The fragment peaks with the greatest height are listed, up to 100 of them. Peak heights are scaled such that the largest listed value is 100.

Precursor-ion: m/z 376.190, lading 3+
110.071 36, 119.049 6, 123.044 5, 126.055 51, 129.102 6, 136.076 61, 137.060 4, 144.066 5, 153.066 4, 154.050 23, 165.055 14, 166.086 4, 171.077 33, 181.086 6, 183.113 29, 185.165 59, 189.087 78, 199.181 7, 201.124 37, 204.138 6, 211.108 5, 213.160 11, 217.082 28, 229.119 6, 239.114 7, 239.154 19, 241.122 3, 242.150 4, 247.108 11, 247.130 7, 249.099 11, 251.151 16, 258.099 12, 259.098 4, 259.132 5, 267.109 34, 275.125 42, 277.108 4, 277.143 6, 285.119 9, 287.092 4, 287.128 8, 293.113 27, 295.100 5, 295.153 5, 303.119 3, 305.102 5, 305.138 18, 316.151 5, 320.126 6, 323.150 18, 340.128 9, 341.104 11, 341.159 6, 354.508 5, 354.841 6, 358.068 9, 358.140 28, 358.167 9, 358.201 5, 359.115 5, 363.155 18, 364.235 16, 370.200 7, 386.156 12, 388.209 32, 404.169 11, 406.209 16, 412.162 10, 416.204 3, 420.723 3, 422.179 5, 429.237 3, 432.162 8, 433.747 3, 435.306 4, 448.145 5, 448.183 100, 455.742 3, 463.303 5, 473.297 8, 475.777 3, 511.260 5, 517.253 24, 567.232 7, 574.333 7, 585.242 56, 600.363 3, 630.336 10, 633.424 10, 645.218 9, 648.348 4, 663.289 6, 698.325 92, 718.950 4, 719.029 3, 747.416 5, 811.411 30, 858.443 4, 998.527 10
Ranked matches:
1. SEVILHHEY: near certain
Mods: none | Theoretical neutral mass: 1125.5455 Da | Share of listed intensity explained: 44% | Backbone bonds with an ion: 5 of 8 | Precursor neutral mass: 1125.548 Da | Residues the ladder does not order: S1-E2, H7-Y9
Explained peaks: 448.183 -> y3+, 585.242 -> y4+, 698.325 -> y5+, 811.411 -> y6+, 406.209 -> y6++, 455.742 -> y7++, 217.082 -> b2+, 316.151 -> b3+, 429.237 -> b4+, 293.113 -> y2-H2O+, 567.232 -> y4-H2O+, 511.260 -> y8-H2O++, 189.087 -> a2+, 364.235 -> internal ILH, 386.156 -> internal HHE-H2O, 388.209 -> internal LHH, 404.169 -> internal HHE, 463.303 -> internal VILH, 517.253 -> internal LHHE, 110.071 -> H immonium, 136.076 -> Y immonium

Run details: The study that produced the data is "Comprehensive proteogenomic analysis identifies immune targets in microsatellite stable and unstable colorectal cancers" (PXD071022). Organism(s): Homo sapiens. Frozen tumour tissue was homogenised and lysed in CHAPS. MHC I complexes were immunoprecipitated with W6/32, eluted with acid and peptides desalted on C18 stage tips. Runs used a nanoLC Aurora 25 cm C18 column with a 106 min gradient on an Orbitrap Ascend in DDA mode. Experimental condition: material: primary tumor tissue (large intestine); clinical group: colorectal adenocarcinoma; extract: HLA class I peptides (W6/32 immunoprecipitation). No enzymatic digestion preceded the measurement of these peptides. The mass spectrometer was Orbitrap Ascend.